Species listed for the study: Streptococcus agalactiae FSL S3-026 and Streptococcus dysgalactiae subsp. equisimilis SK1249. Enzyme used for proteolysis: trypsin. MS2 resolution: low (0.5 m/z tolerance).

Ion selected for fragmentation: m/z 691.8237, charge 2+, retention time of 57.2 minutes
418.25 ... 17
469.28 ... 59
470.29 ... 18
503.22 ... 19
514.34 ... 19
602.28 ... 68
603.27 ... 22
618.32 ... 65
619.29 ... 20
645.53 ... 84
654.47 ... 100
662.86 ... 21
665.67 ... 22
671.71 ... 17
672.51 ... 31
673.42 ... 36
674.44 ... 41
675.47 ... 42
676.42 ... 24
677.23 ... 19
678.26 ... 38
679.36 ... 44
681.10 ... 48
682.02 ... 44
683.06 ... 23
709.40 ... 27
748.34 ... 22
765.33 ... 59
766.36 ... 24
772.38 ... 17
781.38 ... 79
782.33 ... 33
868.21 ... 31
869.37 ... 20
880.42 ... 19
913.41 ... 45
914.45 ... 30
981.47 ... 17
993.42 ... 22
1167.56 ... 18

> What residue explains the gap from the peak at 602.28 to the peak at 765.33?
The gap is 163.05, which matches tyrosine (Y), residue mass 163.06.

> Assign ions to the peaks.
y6 (618.32) | y7 (781.38) | y9 (981.47) | b6 (602.28) | b7 (765.33) | b9 (993.42) | b7-NH3 (748.34) | b5 or y5 (503.22) | y8 or b8 (880.42) | b6 M+1 (603.27) | y6 M+1 (619.29) | b7 M+1 (766.36) | y7 M+1 (782.33)

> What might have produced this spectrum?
{"ANSETVYDLNSIG": "99%"}

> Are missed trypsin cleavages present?
Zero.

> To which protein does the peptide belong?
Protein B (P09879, Streptococcus agalactiae), residues 64 to 76; the same sequence is also encoded elsewhere (other genes: 4).

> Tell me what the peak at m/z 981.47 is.
Ion y9 is the peak at m/z 981.47: the last 9 residues (TVYDLNSIG), charge 1+.

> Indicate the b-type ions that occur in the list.
b6, b7 and b9.